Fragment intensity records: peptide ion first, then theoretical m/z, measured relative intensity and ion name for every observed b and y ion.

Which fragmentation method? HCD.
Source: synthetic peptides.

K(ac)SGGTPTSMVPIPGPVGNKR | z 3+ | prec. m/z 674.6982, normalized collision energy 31
175.1190 70 y1
258.1448 60 b2
315.1663 30 b3
335.7034 110 y6++
364.2141 60 y7++
412.7405 679 y8++
473.2354 60 b5
474.2783 30 y4
494.7420 20 b10++
517.8089 30 y10++
543.2684 20 b11++
670.3995 80 y6
727.4210 120 y7
758.3679 140 b8
775.4296 40 y15++
824.4737 999 y8
882.9749 30 y18++
889.4084 150 b9
937.5578 50 y9
988.4768 140 b10
1034.6106 859 y10
1133.6790 50 y11
1198.6136 20 b12

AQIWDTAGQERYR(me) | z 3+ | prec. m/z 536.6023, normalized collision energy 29
189.1346 30 y1
200.1030 470 b2
313.1870 60 b3
411.7145 30 y6++
447.2330 30 y7++
497.7569 280 y8++
508.2990 20 y3
555.2703 310 y9++
648.3100 899 y10++
704.8521 999 y11++

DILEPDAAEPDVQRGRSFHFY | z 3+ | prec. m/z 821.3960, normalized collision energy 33
229.1183 829 b2
329.1496 20 y2
342.2024 290 b3
466.2085 50 y3
471.2449 50 b4
613.2769 10 y4
648.8334 280 y10++
700.3090 10 y5
754.8733 350 y12++
819.3946 80 y13++
854.9131 110 y14++
890.4317 480 y15++
913.4315 20 y7
947.9452 140 y16++
996.4716 999 y17++
1060.9929 100 y18++
1117.5349 80 y19++
1296.6597 10 y10

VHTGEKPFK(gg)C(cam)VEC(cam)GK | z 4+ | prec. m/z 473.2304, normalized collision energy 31
147.1128 120 y1
204.1343 250 y2
237.1346 999 b2
296.6416 20 y5++
326.6743 10 b6++
338.1823 130 b3
364.1649 619 y3
375.2007 20 b7++
376.6569 40 y6++
380.2050 20 b9+++
413.5267 40 y9+++
433.5485 30 b10+++
493.2075 809 y4
497.7259 50 y7++
499.2393 20 y11+++
524.2463 160 b5
551.9290 60 y13+++
562.9291 40 b13+++
569.8038 20 b9++
571.2601 50 y8++
592.2759 490 y5
597.6153 120 y14+++
619.7864 360 y9++
649.8192 50 b10++
652.3413 90 b6
683.8339 60 y10++
699.3533 20 b11++
748.3552 100 y11++
752.3066 300 y6
776.8660 120 y12++
827.3898 50 y13++
994.4445 40 y7
1238.5657 30 y9

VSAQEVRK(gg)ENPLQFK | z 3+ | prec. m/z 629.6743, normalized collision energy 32
147.1128 80 y1
187.1077 200 b2
294.1812 230 y2
316.6920 30 y5++
386.2034 40 b4
422.2398 110 y3
632.3766 200 y5
637.3542 110 y9++
686.8884 200 y10++
746.4196 90 y6
751.4097 290 y11++
815.4390 280 y12++
850.9576 559 y13++
875.4622 30 y7
894.4736 999 y14++

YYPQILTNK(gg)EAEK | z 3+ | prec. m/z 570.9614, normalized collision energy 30
147.1128 70 y1
276.1554 30 y2
327.1339 110 b2
347.1925 60 y3
467.2354 20 y7++
476.2351 70 y4
523.7775 10 y8++
552.2453 20 b4
580.3195 20 y9++
644.3488 30 y10++
665.3293 30 b5
692.8752 999 y11++
718.3730 60 y5
774.4069 70 y12++
832.4159 90 y6
933.4636 200 y7
1046.5476 200 y8
1159.6317 190 y9
1287.6903 20 y10

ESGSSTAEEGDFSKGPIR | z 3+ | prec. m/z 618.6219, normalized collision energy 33
175.1190 220 y1
217.0819 130 b2
274.1034 30 b3
285.6897 20 y5++
329.2057 40 y6++
361.1354 30 b4
385.2558 110 y3
402.7400 140 y7++
442.2773 579 y4
460.2534 30 y8++
488.7642 300 y9++
553.2855 480 y10++
570.3722 160 y5
617.8068 569 y11++
653.3253 999 y12++
657.4042 270 y6
703.8492 609 y13++
747.3652 470 y14++
790.8812 120 y15++
804.4727 240 y7
819.3919 250 y16++
862.9080 80 y17++
919.4996 80 y8
976.5211 330 y9
1105.5636 220 y10
1234.6062 120 y11
1305.6433 60 y12

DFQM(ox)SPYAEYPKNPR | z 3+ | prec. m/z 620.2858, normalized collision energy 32
175.1190 40 y1
263.1026 100 b2
272.1717 130 y2
306.1848 30 y5++
386.2146 60 y3
387.7165 50 y6++
452.2378 20 y7++
487.7563 120 y8++
514.3096 20 y4
538.1966 30 b4
569.2880 140 y9++
611.3624 549 y5
617.8144 999 y10++
661.3304 759 y11++
774.4257 280 y6
903.4683 220 y7
974.5054 230 y8
1137.5687 100 y9
1234.6215 100 y10
1321.6536 30 y11

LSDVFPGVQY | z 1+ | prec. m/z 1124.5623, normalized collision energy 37
182.0812 123 y1
201.1234 108 b2
310.1397 446 y2
316.1503 999 b3
409.2082 46 y3
415.2187 138 b4
562.2871 15 b5
563.2824 584 y5
710.3508 46 y6
716.3614 31 b7

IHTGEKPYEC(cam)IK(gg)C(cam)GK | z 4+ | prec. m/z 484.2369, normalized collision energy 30
147.1128 130 y1
204.1343 230 y2
251.1503 799 b2
303.6550 20 y4++
352.1979 120 b3
360.1971 20 y5++
364.1649 999 y3
382.2085 20 b7++
409.2194 40 b4
423.5302 40 y9+++
440.2124 20 y6++
463.7402 50 b8++
466.2286 20 y10+++
509.2428 50 y11+++
528.2615 200 b9++
538.2620 170 b5
561.9325 70 y13+++
586.2654 20 y8++
606.3028 769 y4
607.6188 350 y14+++
608.2768 460 b10++
634.7917 170 y9++
664.8188 190 b11++
666.3569 60 b6
719.3868 90 y5
763.3605 80 y11++
785.8878 190 b12++
791.8713 80 y12++
842.3951 40 y13++
879.4175 80 y6
894.4138 30 b14++
1008.4601 40 y7
1055.5156 30 b9
1215.5463 30 b10

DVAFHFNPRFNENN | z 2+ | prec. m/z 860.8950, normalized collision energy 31
215.1026 240 b2
286.1397 470 b3
433.2082 70 b4
570.2671 380 b5
644.7945 579 y10++
717.3355 280 b6
718.3287 200 y11++
753.8473 170 y12++
793.3588 60 y6
794.8682 30 b13++
803.3815 170 y13++
831.3784 220 b7
890.4115 999 y7
1004.4544 719 y8
1151.5228 859 y9
1288.5818 330 y10
1435.6501 60 y11
1506.6873 20 y12

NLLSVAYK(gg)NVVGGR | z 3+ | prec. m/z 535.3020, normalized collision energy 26
175.1190 20 y1
228.1343 430 b2
232.1404 50 y2
289.1619 330 y3
341.2183 260 b3
388.2303 519 y4
422.2434 80 y7++
428.2504 50 b4
487.2987 110 y5
503.7751 240 y8++
527.3188 10 b5
539.2936 420 y9++
559.3036 10 b9++
588.8278 220 y10++
598.3559 30 b6
601.3416 280 y6
608.8379 20 b10++
632.3439 649 y11++
688.8859 999 y12++
745.4279 40 y13++
761.4192 10 b7
843.4796 120 y7
1006.5428 100 y8
1077.5800 100 y9
1117.6000 20 b9

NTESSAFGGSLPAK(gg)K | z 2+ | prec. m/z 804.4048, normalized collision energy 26
147.1128 100 y1
216.0979 310 b2
345.1405 130 b3
389.2507 90 y2
432.1725 140 b4
460.2878 30 y3
519.2045 40 b5
545.3062 10 y10++
557.3406 919 y4
590.2416 120 b6
632.3382 60 y12++
670.4246 150 y5
696.8595 170 y13++
731.3521 10 b14++
737.3101 110 b7
747.3834 160 y14++
757.4567 120 y6
794.3315 40 b8
814.4781 290 y7
851.3530 30 b9
871.4996 999 y8
938.3850 60 b10
1018.5680 789 y9
1051.4691 50 b11
1089.6051 330 y10
1176.6372 300 y11
1219.5590 20 b13
1263.6692 390 y12
1392.7118 100 y13
1461.6969 60 b14

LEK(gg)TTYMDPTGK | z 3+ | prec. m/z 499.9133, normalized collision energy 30
147.1128 60 y1
201.6210 80 y4++
204.1343 160 y2
243.1339 140 b2
259.1345 30 y5++
305.1819 120 y3
344.1872 50 b5++
402.2347 999 y4
406.1864 30 y7++
485.2718 70 b3
517.2617 420 y5
586.3195 60 b4
628.3030 50 y10++
648.3021 569 y6
687.3672 100 b5
811.3655 230 y7
850.4305 160 b6
912.4131 80 y8
1013.4608 60 y9